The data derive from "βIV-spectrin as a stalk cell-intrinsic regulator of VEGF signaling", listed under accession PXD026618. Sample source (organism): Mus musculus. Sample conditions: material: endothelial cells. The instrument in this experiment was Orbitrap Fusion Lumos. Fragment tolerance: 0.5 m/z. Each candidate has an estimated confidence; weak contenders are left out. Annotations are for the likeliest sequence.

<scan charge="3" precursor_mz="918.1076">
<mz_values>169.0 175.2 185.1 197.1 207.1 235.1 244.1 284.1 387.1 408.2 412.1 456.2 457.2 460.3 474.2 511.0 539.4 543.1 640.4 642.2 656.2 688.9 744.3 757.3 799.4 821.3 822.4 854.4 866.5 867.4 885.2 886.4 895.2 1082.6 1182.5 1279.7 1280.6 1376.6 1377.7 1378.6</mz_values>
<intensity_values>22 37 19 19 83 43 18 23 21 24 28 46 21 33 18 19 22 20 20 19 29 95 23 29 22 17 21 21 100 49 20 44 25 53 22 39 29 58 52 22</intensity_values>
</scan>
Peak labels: no ion series assigned
Assignment: no confident match